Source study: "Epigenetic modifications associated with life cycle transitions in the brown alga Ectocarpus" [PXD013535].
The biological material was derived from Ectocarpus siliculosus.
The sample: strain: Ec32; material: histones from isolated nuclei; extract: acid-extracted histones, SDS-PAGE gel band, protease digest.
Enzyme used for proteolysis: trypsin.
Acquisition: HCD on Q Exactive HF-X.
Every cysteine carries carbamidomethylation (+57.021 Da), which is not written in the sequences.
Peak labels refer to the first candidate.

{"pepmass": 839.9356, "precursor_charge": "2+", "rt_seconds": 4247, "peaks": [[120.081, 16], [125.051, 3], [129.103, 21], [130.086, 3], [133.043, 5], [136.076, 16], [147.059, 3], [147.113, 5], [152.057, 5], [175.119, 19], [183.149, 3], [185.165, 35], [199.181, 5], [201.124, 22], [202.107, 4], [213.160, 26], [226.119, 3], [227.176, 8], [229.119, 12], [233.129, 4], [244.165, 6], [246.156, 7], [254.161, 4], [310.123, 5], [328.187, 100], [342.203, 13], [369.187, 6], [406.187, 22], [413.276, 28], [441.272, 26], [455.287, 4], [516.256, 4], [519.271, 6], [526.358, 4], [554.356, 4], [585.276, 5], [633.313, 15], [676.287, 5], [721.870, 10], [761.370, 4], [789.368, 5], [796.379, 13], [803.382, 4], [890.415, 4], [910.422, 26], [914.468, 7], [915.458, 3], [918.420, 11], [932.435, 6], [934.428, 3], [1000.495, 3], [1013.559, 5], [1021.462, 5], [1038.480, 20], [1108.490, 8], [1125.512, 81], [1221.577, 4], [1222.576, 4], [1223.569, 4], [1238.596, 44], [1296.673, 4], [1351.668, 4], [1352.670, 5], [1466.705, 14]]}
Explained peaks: 133.043 -> immonium C(cam), 136.076 -> immonium Y, 175.119 -> y1, 185.165 -> a2, 199.181 -> IL-CO internal, 201.124 -> LS internal, 213.160 -> b2, 227.176 -> IL internal, 229.119 -> DI internal, 246.156 -> y2, 328.187 -> b3, 342.203 -> DIL internal, 406.187 -> y3, 413.276 -> a4, 441.272 -> b4, 519.271 -> y4, 526.358 -> a5, 554.356 -> b5, 633.313 -> y5, 796.379 -> y6, 910.422 -> y7, 1021.462 -> y8-NH3, 1038.480 -> y8, 1108.490 -> y9-NH3, 1125.512 -> y9, 1221.577 -> y10-NH3, 1222.576 -> y10-NH3 M+1, 1223.569 -> y10-NH3 M+2, 1238.596 -> y10, 1351.668 -> y11, 1352.670 -> y11 M+1, 1466.705 -> y12
Proposed sequence: LVDILSQNYNICAR
Reliability: 0.99
Modifications: only the fixed ones
Chemical formula: C72H119N21O23S
Precursor mass error: +3.5 ppm
Share of listed intensity explained: 77%
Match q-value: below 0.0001
From protein: Adenylosuccinate synthetase (Esi_0308_0007, D7FWL0)
Protein's organism: Ectocarpus siliculosus
Precursor neutral mass: 1677.857 Da